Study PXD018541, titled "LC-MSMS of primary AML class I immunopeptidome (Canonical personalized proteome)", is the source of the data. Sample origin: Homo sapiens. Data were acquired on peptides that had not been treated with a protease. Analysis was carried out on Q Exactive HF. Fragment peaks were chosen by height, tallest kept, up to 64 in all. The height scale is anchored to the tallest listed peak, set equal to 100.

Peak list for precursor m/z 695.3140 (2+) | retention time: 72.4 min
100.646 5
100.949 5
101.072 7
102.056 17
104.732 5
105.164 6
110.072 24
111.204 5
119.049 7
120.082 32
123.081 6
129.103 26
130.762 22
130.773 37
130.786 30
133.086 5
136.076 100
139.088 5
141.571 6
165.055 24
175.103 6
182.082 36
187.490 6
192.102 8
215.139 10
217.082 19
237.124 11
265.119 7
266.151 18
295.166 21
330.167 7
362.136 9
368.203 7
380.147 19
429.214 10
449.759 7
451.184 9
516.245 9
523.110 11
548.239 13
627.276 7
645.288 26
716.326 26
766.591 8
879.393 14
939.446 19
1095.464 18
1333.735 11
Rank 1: YTDAPPAYSELY
Confidence: secure, 99%
Modified residues: none
Explained intensity: 56%
Bonds covered: 9 of 11
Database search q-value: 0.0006
From protein: DAZ-associated protein 2 (DAZAP2, Q15038)
Location: 35-46
Taxon: Homo sapiens
Order not shown by the fragments: Y1-T2, S9-E10
Fragment matches: 102.056 imm. E; 136.076 imm. Y; 182.082 y1; 217.082 internal TD; 237.124 a2; 265.119 b2; 266.151 internal APP; 295.166 y2; 330.167 internal SEL; 362.136 b3-H2O; 380.147 b3; 429.214 internal PPAY; 451.184 b4; 516.245 internal PPAYS; 548.239 b5; 627.276 b6-H2O; 645.288 b6; 716.326 b7; 879.393 b8; 939.446 y8; 1095.464 b10